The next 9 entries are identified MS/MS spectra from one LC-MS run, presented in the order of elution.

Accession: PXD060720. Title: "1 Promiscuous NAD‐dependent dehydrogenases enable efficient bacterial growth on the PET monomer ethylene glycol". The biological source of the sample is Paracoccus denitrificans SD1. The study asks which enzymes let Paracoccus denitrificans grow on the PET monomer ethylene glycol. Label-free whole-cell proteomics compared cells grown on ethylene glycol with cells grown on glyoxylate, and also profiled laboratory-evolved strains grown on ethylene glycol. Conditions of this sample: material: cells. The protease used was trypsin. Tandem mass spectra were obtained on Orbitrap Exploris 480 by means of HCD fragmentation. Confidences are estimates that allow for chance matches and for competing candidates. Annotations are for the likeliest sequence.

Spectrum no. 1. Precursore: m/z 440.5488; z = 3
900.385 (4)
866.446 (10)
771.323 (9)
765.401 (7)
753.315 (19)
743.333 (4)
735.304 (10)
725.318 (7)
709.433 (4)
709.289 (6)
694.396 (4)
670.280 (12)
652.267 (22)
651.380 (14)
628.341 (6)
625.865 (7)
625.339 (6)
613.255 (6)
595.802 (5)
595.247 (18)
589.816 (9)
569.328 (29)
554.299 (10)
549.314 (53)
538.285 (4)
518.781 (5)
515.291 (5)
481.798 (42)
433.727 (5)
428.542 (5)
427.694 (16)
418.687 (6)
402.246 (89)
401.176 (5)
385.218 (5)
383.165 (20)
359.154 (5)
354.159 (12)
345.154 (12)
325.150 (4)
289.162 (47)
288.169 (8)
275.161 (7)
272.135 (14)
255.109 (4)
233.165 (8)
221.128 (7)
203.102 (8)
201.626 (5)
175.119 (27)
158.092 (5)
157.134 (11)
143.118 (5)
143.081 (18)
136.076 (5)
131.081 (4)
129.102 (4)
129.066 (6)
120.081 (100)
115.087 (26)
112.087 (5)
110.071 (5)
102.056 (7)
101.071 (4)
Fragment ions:
a1	102.056
imm R-NH3	112.087
imm F	120.081
y1-NH3	158.092
y1	175.119
y3++	201.626
y2-NH3	272.135
y4++	275.161
y2	289.162
b3-H2O	383.165
y3-NH3	385.218
b3	401.176
y3	402.246
y9++	538.285
y4	549.314
b5-H2O	595.247
y10++	595.802
b5	613.255
b6-H2O	652.267
b6	670.280
a7	743.333
b7-H2O	753.315
b7	771.323
b8-H2O	900.385
Putative peptide: EDRPDGTFLNR, almost certain
Molecular formula: C55H86N18O20 | Precursor error: -1.5 ppm | Matched intensity: 57%

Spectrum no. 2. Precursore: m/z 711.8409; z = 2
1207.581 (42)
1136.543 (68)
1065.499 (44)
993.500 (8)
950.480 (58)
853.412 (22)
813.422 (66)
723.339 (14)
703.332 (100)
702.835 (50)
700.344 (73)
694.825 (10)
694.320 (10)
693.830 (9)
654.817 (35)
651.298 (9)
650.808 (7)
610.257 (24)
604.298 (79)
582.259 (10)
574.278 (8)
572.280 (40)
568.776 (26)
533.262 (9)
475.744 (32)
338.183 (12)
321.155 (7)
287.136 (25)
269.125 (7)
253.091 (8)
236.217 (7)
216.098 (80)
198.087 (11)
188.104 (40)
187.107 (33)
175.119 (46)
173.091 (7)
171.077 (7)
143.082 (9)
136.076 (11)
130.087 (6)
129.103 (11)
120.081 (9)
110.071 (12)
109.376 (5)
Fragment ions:
imm H	110.071
imm F	120.081
imm Y	136.076
int AA	143.082
int TA	173.091
y1	175.119
a2	188.104
b2-H2O	198.087
b2	216.098
int DH	253.091
b3-H2O	269.125
b3	287.136
y2-NH3	321.155
y2	338.183
y7++	475.744
y8++	533.262
y9++	568.776
y4	572.280
a6	582.259
y10++	604.298
b6	610.257
y11++	654.817
y5	700.344
p-H2O++	702.835
p-NH3++	703.332
b7	723.339
y6	813.422
y7	950.480
y8	1065.499
y9	1136.543
y10	1207.581
Putative peptide: NTAADHLQSFYR, almost certain
Molecular formula: C62H91N19O20 | Precursor error: -1.1 ppm | Matched intensity: 87%

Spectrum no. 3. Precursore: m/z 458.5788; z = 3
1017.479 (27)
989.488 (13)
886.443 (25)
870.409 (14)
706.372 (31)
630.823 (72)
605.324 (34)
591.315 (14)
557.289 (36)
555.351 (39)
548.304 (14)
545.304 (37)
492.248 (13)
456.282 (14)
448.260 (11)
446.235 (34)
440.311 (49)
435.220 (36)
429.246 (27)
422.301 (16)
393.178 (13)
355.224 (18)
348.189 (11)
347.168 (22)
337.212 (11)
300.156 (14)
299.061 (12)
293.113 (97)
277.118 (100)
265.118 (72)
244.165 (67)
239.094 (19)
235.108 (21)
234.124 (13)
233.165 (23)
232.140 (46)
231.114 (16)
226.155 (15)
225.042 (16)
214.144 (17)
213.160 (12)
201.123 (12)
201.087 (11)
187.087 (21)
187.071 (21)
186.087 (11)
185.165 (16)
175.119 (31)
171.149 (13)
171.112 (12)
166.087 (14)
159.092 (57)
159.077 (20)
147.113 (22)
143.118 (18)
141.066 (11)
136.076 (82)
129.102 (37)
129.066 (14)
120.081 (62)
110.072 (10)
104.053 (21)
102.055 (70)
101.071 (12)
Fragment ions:
imm E	102.055
imm M	104.053
imm F	120.081
y1-H2O	129.102
y1	147.113
y2-H2O	226.155
a2	233.165
y2	244.165
y10++	557.289
y11++	630.823
Putative peptide: IFGRPLDAEMPK, highly likely
Molecular formula: C62H100N16O17S | Precursor error: -2.0 ppm | Matched intensity: 24%

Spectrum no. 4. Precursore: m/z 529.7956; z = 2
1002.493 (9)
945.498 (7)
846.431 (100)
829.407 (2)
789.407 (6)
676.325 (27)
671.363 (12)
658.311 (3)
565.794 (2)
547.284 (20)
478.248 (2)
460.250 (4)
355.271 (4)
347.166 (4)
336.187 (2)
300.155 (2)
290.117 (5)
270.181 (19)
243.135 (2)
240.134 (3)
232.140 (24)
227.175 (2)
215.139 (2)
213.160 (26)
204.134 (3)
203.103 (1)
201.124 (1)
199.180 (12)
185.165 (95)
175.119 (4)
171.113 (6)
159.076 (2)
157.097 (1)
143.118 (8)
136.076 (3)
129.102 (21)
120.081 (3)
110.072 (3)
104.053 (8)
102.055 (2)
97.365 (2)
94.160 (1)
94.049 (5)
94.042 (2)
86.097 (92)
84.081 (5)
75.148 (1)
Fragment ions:
imm L/I	86.097
imm E	102.055
int VG-CO	129.102
int GL-CO	143.118
int VG	157.097
int GL	171.113
y1	175.119
a2	185.165
int SL	201.124
b2	213.160
int LE-CO	215.139
y2	232.140
int LE	243.135
b3	270.181
int GLE	300.155
y3	347.166
y4	460.250
y5	547.284
y6-H2O	658.311
y6	676.325
y7	789.407
y8-NH3	829.407
y8	846.431
y9	945.498
Putative peptide: LVGLESLDGR, almost certain
Molecular formula: C45H79N13O16 | Precursor error: -0.1 ppm | Matched intensity: 84%

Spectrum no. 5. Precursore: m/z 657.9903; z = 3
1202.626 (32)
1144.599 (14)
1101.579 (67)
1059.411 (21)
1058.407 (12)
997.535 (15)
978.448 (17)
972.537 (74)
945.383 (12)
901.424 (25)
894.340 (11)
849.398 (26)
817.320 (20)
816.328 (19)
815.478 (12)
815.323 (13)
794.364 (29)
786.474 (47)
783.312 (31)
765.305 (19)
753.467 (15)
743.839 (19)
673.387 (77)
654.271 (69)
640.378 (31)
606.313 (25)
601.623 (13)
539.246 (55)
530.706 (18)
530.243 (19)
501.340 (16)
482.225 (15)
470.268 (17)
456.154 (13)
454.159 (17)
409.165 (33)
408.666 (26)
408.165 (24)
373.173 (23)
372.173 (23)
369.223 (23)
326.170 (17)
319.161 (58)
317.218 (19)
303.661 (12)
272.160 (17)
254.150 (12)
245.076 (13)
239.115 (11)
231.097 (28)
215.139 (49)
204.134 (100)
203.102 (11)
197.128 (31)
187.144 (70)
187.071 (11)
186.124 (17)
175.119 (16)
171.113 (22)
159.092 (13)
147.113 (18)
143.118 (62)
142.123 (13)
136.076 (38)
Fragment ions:
a2	143.118
b2	171.113
y1	175.119
b3-H2O	254.150
b3	272.160
y4++	303.661
y4	606.313
y12++	743.839
y13++	794.364
y7	849.398
y15++	901.424
y8	978.448
Putative peptide: GITITHEEIEGADHFFR, almost certain
Molecular formula: C88H130N24O28 | Precursor error: +0.2 ppm | Matched intensity: 16%
Looks chimeric with: TAFDELGLTPPR (2+, m/z 658.84): y3 369.223, y4 470.268, y6 640.378, y9 997.535, y10 1144.599

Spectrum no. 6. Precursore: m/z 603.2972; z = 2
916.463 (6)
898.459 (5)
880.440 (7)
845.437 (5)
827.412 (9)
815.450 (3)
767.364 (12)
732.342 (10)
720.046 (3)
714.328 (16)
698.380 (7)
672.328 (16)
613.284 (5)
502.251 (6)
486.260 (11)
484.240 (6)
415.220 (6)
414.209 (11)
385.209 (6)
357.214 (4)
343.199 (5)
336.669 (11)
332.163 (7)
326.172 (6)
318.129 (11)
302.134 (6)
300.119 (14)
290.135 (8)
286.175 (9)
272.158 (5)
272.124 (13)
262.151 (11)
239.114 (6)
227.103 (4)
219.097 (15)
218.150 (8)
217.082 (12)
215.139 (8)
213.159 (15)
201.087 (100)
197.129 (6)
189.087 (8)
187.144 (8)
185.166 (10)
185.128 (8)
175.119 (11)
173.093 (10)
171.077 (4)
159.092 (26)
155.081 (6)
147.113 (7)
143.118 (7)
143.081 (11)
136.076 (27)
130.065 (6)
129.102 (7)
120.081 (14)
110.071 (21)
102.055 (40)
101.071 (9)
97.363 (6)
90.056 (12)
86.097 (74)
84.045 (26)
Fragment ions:
imm E-H2O	84.045
imm L/I	86.097
y1	90.056
imm E	102.055
int AA	143.081
int LA	185.128
int TL-CO	187.144
a2	189.087
int TL-H2O	197.129
y2-H2O	201.087
int TL	215.139
b2	217.082
y2	219.097
y3-H2O	272.124
int TLA	286.175
y3	290.135
b3-H2O	300.119
int AET	302.134
b3	318.129
int TLAA	357.214
int LAAE	385.209
int TLAE	415.220
b5-H2O	484.240
b5	502.251
b6-H2O	613.284
b7-H2O	714.328
b7	732.342
b8-H2O	827.412
b9-H2O	898.459
b9	916.463
Putative peptide: TDTLAETLAAEA, almost certain
Molecular formula: C50H84N12O22 | Precursor error: -2.0 ppm | Matched intensity: 59%

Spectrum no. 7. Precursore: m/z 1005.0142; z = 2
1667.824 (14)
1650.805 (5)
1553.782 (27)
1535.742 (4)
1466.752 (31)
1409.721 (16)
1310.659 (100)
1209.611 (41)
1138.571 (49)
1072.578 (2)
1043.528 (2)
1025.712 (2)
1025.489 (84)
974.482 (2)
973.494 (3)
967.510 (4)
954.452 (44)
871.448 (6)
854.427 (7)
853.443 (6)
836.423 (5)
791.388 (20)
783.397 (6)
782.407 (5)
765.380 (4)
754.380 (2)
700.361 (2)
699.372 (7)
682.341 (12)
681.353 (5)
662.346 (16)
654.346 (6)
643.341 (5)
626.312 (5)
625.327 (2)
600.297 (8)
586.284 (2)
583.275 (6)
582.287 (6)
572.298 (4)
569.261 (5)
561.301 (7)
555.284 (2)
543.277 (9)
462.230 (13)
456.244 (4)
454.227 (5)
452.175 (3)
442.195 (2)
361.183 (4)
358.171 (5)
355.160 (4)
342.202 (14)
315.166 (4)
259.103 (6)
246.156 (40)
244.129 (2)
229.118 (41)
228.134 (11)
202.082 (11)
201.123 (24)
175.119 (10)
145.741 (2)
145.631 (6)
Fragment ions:
y1	175.119
a2	201.123
int NS	202.082
int LN	228.134
b2	229.118
int SGV	244.129
y2	246.156
int NSG	259.103
int LNS	315.166
b3	342.202
int NSGV	358.171
y3	361.183
b4	456.244
y4	462.230
b5	543.277
y5	561.301
b6-H2O	582.287
b6-NH3	583.275
b6	600.297
y6	662.346
b7-H2O	681.353
b7-NH3	682.341
b7	699.372
b8-H2O	782.407
y7	791.388
b9-H2O	853.443
b9-NH3	854.427
b9	871.448
y8	954.452
b10-NH3	967.510
y9	1025.489
y10	1138.571
y11	1209.611
y12	1310.659
y13	1409.721
y14	1466.752
y15	1553.782
y16-NH3	1650.805
y16	1667.824
Putative peptide: DLLNSGVTAIAYETVTDAR, almost certain
Molecular formula: C86H141N23O32 | Precursor error: +1.3 ppm | Matched intensity: 89%

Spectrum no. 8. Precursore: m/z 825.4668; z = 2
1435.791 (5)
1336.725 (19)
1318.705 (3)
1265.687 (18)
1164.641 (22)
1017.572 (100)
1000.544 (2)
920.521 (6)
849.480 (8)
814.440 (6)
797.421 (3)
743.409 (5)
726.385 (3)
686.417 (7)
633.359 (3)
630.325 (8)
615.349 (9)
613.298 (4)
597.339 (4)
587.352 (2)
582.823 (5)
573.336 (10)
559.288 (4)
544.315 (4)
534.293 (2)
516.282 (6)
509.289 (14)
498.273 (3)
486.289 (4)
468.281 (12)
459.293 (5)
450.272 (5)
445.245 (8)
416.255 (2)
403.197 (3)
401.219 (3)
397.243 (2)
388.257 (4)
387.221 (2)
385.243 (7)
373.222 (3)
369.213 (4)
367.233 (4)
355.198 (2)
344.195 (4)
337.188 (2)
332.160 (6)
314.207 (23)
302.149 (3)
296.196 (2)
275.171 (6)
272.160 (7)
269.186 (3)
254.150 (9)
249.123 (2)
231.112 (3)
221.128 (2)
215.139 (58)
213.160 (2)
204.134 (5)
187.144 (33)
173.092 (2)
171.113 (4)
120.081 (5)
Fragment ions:
imm F	120.081
int VA	171.113
int AT	173.092
a2	187.144
y2	204.134
int LV	213.160
b2	215.139
int TF-CO	221.128
int TF-H2O	231.112
int TF	249.123
int VAT-H2O	254.150
int VAT	272.160
y3	275.171
b3-H2O	296.196
b3	314.207
int PAY	332.160
b4-H2O	367.233
b4	385.243
y4	388.257
int PAYL	445.245
y5	459.293
b5-H2O	468.281
b5	486.289
y10++	509.289
int PAYLN	559.288
y6	573.336
y11++	582.823
b6-H2O	615.349
int PAYLNA	630.325
b6	633.359
y7	686.417
y8	849.480
y9	920.521
y10-NH3	1000.544
y10	1017.572
y11	1164.641
y12	1265.687
y13-H2O	1318.705
y13	1336.725
y14	1435.791
Putative peptide: TLVATFPAYLNALAGK, almost certain
Molecular formula: C78H124N18O21 | Precursor error: +0.1 ppm | Matched intensity: 85%

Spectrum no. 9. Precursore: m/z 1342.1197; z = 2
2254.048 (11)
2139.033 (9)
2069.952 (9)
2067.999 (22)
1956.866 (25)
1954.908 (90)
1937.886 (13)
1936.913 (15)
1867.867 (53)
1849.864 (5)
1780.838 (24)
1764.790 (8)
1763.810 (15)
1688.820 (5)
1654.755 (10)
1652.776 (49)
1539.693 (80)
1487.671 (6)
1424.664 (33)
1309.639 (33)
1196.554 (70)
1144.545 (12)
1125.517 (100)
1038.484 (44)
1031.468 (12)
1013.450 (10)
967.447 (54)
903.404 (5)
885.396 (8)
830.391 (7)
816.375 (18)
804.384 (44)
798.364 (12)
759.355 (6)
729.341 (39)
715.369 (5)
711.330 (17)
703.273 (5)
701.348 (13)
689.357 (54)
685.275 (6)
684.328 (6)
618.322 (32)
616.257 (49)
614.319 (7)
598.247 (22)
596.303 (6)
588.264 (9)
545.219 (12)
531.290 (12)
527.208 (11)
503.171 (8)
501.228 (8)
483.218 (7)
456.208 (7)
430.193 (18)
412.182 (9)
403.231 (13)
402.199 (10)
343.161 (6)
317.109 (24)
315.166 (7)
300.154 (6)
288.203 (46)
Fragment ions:
y2	288.203
int IDA	300.154
int SGGI	315.166
b4	317.109
int GGID	343.161
a5	402.199
y3	403.231
b5-H2O	412.182
b5	430.193
b6-H2O	527.208
y4	531.290
b6	545.219
a7	588.264
b7-H2O	598.247
b7	616.257
y5	618.322
y6	689.357
a8	701.348
b8-H2O	711.330
b8	729.341
b9-H2O	798.364
y7	804.384
b9	816.375
b10-H2O	885.396
b10	903.404
y8	967.447
b11-H2O	1013.450
b11	1031.468
y9	1038.484
y10	1125.517
b12	1144.545
y11	1196.554
y12	1309.639
y13	1424.664
y14	1539.693
y15	1652.776
y16-NH3	1763.810
y16	1780.838
y17-H2O	1849.864
y17	1867.867
y18-NH3	1937.886
y18	1954.908
y19	2067.999
y20	2139.033
y21	2254.048
Putative peptide: DSGGIDALSSQIDDLASAYDASQDLR, almost certain
Molecular formula: C110H175N31O47 | Precursor error: -0.3 ppm | Matched intensity: 89%